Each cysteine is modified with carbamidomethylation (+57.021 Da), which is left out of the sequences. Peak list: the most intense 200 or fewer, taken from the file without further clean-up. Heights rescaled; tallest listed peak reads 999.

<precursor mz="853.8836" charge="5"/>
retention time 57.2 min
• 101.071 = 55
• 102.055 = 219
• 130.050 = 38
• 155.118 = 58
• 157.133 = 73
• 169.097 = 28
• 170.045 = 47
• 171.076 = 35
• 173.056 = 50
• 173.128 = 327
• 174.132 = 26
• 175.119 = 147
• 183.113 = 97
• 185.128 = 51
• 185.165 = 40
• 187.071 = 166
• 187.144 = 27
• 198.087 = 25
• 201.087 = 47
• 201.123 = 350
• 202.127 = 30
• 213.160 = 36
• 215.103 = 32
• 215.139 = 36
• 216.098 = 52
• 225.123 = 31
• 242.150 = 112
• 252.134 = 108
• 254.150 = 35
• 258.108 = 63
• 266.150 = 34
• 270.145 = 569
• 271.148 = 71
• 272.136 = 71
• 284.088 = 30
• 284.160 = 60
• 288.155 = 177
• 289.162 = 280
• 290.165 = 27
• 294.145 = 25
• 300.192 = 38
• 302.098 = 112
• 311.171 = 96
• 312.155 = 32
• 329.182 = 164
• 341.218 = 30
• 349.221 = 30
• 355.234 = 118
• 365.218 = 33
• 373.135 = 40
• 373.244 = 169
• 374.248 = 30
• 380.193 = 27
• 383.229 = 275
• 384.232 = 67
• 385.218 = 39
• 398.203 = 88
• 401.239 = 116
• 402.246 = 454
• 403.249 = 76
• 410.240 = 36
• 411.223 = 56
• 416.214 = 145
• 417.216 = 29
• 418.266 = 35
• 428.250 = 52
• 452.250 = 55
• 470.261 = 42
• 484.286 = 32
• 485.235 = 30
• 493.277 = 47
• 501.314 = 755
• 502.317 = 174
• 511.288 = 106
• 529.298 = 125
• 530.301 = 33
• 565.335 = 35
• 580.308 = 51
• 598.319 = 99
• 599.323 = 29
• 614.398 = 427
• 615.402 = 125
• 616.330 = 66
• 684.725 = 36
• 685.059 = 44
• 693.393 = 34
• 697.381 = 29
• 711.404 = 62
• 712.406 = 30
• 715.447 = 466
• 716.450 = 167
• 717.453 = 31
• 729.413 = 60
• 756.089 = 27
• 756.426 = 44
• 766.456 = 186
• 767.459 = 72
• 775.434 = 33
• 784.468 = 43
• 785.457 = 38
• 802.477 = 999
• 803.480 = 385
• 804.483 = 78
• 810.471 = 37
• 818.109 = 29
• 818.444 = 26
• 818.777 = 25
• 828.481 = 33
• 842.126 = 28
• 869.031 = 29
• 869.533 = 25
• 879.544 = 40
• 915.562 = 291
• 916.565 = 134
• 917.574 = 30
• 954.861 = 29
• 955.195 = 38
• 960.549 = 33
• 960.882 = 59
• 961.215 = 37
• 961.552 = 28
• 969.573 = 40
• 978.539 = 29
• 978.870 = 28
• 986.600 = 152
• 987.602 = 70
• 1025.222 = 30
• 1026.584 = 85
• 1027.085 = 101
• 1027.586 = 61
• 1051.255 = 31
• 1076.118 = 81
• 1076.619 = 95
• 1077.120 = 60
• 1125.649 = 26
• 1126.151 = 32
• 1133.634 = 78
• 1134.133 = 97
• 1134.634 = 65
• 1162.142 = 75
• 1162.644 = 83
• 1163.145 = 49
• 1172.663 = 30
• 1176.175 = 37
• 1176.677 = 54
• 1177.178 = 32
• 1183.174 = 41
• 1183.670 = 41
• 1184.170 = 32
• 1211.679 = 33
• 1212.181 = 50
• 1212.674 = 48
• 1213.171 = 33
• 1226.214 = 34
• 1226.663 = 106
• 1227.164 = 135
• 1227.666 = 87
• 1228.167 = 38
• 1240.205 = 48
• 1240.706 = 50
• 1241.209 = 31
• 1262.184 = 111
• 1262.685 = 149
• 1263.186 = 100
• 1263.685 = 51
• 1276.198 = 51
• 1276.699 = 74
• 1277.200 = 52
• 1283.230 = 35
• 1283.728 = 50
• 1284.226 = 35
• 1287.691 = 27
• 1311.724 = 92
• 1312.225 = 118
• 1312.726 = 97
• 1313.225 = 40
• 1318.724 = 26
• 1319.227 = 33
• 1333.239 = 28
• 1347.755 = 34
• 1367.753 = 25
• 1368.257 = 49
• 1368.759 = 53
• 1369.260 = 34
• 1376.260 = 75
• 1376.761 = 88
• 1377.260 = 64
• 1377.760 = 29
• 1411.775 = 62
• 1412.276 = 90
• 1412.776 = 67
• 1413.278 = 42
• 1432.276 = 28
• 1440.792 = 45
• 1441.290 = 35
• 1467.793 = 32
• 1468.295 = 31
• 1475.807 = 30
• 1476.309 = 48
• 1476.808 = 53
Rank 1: ISSIQSIVPALEIANAHRKPLVIIAEDVDGEALSTLVLNR
Confidence: 90%
Next best: -
Mods: none | Explained intensity: 64% | Protein match: 60 kDa heat shock protein, mitochondrial (HSPD1, P10809) | Measured neutral mass: 4264.382 Da | Stretches of unproven order: I1-S2, P9-R18, K19-D27, G30-E31
Annotated peaks: y1 at 175.12, y2 at 289.16, y3 at 402.25, y4 at 501.31, y5 at 614.40, y6 at 715.45, y7 at 802.48, y8 at 915.56, y9 at 986.60, y11 at 1172.66, y12 at 1287.69, y22++ at 1183.17, b2 at 201.12, b3 at 288.16, b4 at 401.24, b5 at 529.30, b6 at 616.33, b7 at 729.41, b8 at 828.48, b27+++ at 960.55, y2-NH3 at 272.14, y3-H2O at 384.23, y3-NH3 at 385.22, y4-NH3 at 484.29, y6-H2O++ at 349.22, y7-H2O at 784.47, y7-NH3 at 785.46, y9-NH3 at 969.57, b2-H2O at 183.11, b3-H2O at 270.15, b4-H2O at 383.23, b5-H2O at 511.29, b6-H2O at 598.32, b7-H2O at 711.40, b8-H2O at 810.47, a2 at 173.13, a4 at 373.24, int AL-CO at 157.13, int PA at 169.10, int DG at 173.06, int AL at 185.13, int IV-CO at 185.17, int GE at 187.07, int TL-CO at 187.14, int QS-H2O at 198.09, int AE at 201.09, int IV at 213.16, int DV at 215.10, int TL at 215.14, int QS at 216.10, int IQ at 242.15, int GEA at 258.11, int DGE-H2O at 284.09, int SIV at 300.19, int DGE at 302.10, int SIQ-H2O at 311.17, int SIQ at 329.18, int DGEA at 373.14, int PALE at 411.22, int SSIQ at 416.21, int QSIV at 428.25, immonium Q at 101.07, immonium E at 102.06, a2 13C at 174.13, b2 13C at 202.13, b3-H2O 13C at 271.15, y2 13C at 290.17, a4 13C at 374.25, y3 13C at 403.25, int SSIQ 13C at 417.22, y4 13C at 502.32, b5 13C at 530.30, b6-H2O 13C at 599.32, y5 13C at 615.40, b7-H2O 13C at 712.41, y6 13C at 716.45, y6 13C2 at 717.45, y7 13C at 803.48, y7 13C2 at 804.48, y8 13C at 916.57, y8 13C2 at 917.57, b27+++ 13C at 960.88, b27+++ 13C2 at 961.22, b27+++ 13C3 at 961.55, y9 13C at 987.60, y22++ 13C at 1183.67, y22++ 13C2 at 1184.17

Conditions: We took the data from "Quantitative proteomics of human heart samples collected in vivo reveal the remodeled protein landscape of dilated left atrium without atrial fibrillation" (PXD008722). Biological source: Homo sapiens. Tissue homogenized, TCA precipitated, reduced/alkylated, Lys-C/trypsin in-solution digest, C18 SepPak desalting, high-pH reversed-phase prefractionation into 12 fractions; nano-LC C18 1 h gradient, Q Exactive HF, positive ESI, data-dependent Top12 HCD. The sample: material: right atrium biopsy; clinical group: mitral valve regurgitation; fraction: 5. Protease for the digest: trypsin. Fragmentation method: HCD.